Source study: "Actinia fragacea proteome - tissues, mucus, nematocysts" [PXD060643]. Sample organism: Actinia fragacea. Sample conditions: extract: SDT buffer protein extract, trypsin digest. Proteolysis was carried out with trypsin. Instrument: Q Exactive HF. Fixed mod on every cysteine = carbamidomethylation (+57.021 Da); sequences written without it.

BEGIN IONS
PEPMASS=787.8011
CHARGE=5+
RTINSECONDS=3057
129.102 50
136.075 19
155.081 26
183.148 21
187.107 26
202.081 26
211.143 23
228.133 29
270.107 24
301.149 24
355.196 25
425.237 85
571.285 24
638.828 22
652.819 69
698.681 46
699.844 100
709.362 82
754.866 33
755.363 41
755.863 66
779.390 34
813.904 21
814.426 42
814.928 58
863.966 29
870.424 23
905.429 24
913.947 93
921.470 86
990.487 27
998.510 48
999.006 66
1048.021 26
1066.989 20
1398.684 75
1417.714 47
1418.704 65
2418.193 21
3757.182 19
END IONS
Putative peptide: KLQTQYNQHYIPIVDPGISNVQPSGSYKPYSDGLK (confidence 0.90)
Share of listed intensity explained: 87%
Bond coverage: 12 of 34
From protein: Lysosomal alpha-glucosidase-like (LOC116308764, A0A6P8J4W8)
Location: 390-424
Order not shown by the fragments: K1-H9, P12-I13, N20-Q22, P23-K28, P29-K35
Annotation: y1-H2O (129.102), immonium Y (136.075), internal PG (155.081), internal IP-CO (183.148), internal SN (202.081), internal IP (211.143), internal VQ (228.133), internal DPG (270.107), internal SNV (301.149), internal PGIS (355.196), internal PIVD (425.237), b9(2+) (571.285), b10(2+) (652.819), y20(3+) (698.681), y13(2+) (699.844), b11(2+) (709.362), y14-H2O(2+) (754.866), y14-NH3(2+) (755.363), y14-NH3(2+) iso1 (755.863), y7 (779.390), b13(2+) (814.426), b13(2+) iso1 (814.928), b14(2+) (863.966), y16(2+) (870.424), y17-NH3(2+) (905.429), y17(2+) (913.947), b15(2+) (921.470), y19-NH3(2+) (990.487), b17(2+) (998.510), y19(2+) (999.006), y13 (1398.684), b11 (1417.714)